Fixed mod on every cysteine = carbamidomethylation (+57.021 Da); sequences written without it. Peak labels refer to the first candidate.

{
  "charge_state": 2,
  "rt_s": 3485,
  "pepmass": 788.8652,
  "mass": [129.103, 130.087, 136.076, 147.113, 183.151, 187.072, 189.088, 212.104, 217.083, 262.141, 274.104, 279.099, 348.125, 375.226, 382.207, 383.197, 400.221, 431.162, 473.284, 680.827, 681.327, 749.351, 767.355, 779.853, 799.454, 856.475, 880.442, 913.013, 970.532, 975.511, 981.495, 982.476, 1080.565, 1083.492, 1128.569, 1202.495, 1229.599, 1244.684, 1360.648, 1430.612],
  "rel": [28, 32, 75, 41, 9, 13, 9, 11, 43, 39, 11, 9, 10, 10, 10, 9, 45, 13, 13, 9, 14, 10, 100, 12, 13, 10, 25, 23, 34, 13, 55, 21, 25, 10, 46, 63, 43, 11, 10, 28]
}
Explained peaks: 147.113 y1, 262.141 y2, 375.226 y3, 767.355 y7, 880.442 y8, 981.495 y9, 1128.569 y10, 1229.599 y11, 1360.648 y12, 680.827 y12(2+), 217.083 b2, 348.125 b3, 1202.495 b11, 1430.612 b13, 129.103 y1-H2O, 130.087 y1-NH3, 749.351 y7-H2O, 431.162 b4-H2O, 189.088 a2, 779.853 p-H2O(2+), 681.327 y12(2+) M+1
Peptide candidates:
* TDMTFTIPTGDIDK plus a sodium ion in place of a proton (+21.982 Da), site not determined, fairly high
From protein: Aspartokinase (BruAb1_1850, Q57B20) | Taxon: Brucella abortus | Precursor neutral mass: 1575.716 Da

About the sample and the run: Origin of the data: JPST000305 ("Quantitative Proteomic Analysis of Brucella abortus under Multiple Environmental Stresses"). Biological source: Brucella abortus. The sample: strain: 104-M; material: cells. Protein digestion was performed with trypsin. For these measurements the instrument was Q Exactive.